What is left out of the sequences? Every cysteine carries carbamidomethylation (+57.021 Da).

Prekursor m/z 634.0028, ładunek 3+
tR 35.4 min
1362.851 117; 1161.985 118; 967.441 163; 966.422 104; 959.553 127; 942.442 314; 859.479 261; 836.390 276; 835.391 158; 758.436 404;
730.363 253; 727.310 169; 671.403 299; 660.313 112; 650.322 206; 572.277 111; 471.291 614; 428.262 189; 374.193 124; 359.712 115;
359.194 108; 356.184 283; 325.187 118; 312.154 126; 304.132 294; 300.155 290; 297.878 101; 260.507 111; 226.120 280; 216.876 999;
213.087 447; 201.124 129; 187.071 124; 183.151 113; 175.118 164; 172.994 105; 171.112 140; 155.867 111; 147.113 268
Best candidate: HVHPTSAPDVTSSLPQVK, probability 0.90
Molecular formula: C83H134N24O27
Calculated monoisotopic mass: 1898.9850 Da
Mass error: +0.8 ppm
Share of listed intensity explained: 36%
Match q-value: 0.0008
Observed mass: 1898.987 Da
Labelled peaks:
* 471.291 = y4
* 758.436 = y7
* 942.442 = b9
* 671.403 = y6
* 356.184 = b3-H2O
* 147.113 = y1
* 859.479 = y8
* 730.363 = b7
* 312.154 = int PDV
* 374.193 = b3
* 325.187 = int PQV

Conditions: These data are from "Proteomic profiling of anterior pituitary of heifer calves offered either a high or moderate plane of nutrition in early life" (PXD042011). In terms of species, the sample is from Bos taurus. Sample conditions: material: anterior pituitary; time: 21 weeks of age. Enzyme: trypsin. MS/MS on Q Exactive HF, fragmentation by HCD.